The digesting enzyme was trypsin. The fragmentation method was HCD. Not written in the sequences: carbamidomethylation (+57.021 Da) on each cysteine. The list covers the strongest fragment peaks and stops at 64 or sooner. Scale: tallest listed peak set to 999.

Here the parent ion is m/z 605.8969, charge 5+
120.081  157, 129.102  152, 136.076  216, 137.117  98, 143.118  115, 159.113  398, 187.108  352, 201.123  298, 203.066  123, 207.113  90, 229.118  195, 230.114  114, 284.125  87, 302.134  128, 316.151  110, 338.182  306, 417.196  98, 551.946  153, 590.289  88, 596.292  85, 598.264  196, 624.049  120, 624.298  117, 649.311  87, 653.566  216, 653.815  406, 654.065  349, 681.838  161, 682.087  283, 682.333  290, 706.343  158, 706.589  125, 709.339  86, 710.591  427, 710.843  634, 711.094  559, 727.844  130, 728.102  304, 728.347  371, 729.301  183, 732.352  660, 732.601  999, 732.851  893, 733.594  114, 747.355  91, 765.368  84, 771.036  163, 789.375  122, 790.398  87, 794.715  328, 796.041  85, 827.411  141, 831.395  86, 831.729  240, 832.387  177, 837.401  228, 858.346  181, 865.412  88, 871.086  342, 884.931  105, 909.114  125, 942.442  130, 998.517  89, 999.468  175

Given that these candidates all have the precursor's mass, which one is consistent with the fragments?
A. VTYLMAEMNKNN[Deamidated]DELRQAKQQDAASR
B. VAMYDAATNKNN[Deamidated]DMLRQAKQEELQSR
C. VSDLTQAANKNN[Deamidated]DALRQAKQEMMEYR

VSDLTQAANKNN[Deamidated]DALRQAKQEMMEYR, option C. Series b and y, matched ions: 2 for A, 0 for B and 18 for C.

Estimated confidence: fairly confident, 90%
Also possible: VSDLTQAANKN[Deamidated]NDALRQAKQEMMEYR - doubtful, 10%
Fragment matches for the leading candidate: 338.182 is y2, 598.264 is y4, 729.301 is y5, 858.346 is y6, 827.411 is y13^2+, 551.946 is y13^3+, 884.931 is y14^2+, 590.289 is y14^3+, 942.442 is y15^2+, 999.468 is y16^2+, 709.339 is y17^3+, 747.355 is y18^3+, 771.036 is y19^3+, 794.715 is y20^3+, 837.401 is y21^3+, 871.086 is y22^3+, 187.108 is b2, 302.134 is b3, 284.125 is b3-H2O, 159.113 is a2, 316.151 is internal-SDL, 417.196 is internal-SDLT, 136.076 is immonium Y